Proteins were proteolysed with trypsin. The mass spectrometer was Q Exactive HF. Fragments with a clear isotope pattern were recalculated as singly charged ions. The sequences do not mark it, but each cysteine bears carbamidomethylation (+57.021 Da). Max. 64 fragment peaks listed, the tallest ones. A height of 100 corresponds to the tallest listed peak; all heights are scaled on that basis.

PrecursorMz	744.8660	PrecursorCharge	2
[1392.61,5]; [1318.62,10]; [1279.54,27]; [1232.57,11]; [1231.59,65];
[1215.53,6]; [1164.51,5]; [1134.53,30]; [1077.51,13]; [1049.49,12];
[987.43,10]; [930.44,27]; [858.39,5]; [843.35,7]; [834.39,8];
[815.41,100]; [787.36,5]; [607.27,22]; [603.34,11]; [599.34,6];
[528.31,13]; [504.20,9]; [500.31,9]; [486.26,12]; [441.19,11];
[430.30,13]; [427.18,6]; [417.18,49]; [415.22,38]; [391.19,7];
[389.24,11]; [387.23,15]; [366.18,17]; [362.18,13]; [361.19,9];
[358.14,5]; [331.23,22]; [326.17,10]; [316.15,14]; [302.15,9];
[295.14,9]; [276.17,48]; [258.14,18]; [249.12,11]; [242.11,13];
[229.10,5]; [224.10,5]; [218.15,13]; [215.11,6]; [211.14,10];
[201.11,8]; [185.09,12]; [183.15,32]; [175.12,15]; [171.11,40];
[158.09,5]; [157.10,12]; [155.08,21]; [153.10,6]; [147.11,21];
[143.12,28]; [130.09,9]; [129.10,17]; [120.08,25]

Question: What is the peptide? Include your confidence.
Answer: AVSPGFDPDVDLEK (0.99)

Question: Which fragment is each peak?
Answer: 120.08 (F immonium) | 129.10 (y1-H2O) | 130.09 (y1-NH3) | 143.12 (a2) | 147.11 (y1) | 153.10 (b2-H2O) | 171.11 (b2) | 224.10 (SPG-H2O internal) | 242.11 (SPG internal) | 258.14 (b3) | 302.15 (PGF internal) | 389.24 (y3) | 417.18 (PGFD internal) | 427.18 (DPDV internal) | 486.26 (y4-H2O) | 603.34 (y5) | 815.41 (y7) | 930.44 (y8) | 1077.51 (y9) | 1134.53 (y10) | 1231.59 (y11) | 1318.62 (y12)

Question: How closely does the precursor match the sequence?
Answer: Theoretical m/z 744.8645; mass error +2.1 ppm.

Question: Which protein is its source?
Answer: 4-hydroxy-3-methylbut-2-enyl diphosphate reductase (LOC100825558, I1GNN3), residues 291 to 304.

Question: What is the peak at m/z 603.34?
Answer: The annotation at m/z 603.34 is y5, which stands for the last 5 residues (VDLEK), charge 1+.

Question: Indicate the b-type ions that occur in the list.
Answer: b2 and b3.